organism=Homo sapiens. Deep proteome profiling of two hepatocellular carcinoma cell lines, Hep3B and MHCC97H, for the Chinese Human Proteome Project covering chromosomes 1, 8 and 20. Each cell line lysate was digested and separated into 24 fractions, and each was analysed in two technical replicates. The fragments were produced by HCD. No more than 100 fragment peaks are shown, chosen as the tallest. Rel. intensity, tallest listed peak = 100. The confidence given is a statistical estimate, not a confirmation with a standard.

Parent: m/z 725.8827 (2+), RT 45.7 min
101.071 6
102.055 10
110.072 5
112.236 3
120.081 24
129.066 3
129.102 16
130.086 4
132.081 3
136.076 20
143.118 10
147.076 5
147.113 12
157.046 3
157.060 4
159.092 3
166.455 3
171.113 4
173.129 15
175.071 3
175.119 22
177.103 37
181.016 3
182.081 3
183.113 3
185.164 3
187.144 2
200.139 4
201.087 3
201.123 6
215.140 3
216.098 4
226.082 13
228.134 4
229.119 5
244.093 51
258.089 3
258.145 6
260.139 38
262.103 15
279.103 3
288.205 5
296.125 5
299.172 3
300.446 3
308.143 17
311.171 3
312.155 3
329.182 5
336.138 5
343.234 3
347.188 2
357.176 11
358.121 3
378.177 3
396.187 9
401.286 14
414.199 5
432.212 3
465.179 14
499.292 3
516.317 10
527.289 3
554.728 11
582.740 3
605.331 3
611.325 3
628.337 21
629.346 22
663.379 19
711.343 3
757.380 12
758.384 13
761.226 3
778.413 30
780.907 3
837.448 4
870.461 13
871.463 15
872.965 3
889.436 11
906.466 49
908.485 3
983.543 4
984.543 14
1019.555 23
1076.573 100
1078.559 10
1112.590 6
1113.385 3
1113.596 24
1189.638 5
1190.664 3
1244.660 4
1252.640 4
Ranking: {"SSSLGLQDFDLLR": "99%"}
Modified residues: none; Formula: C63H103N17O22; Calculated monoisotopic mass: 1449.7464 Da; Precursor mass error: +3.1 ppm; Cleavages seen: 11 of 12; Protein: Protein kinase C iota type (PRKCI, P41743); Location: 246-258; Organism: Homo sapiens; Stretches of unproven order: none
Ion assignments: Q immonium (101.071), F immonium (120.081), int. LG-CO (143.118), a2 (147.076), b2-H2O (157.060), int. LG (171.113), int. SL-CO (173.129), b2 (175.071), y1 (175.119), int. SL-H2O (183.113), int. SL (201.123), int. DL (229.119), b3-H2O (244.093), int. SLG (258.145), b3 (262.103), y2 (288.205), int. GLQ (299.172), b4-H2O (357.176), y3 (401.286), b5-H2O (414.199), b5 (432.212), y4-NH3 (499.292), y4 (516.317), b6-H2O (527.289), y5 (663.379), y6 (778.413), y7-NH3 (889.436), y7 (906.466), y8 (1019.555), y9 (1076.573), y10 (1189.638)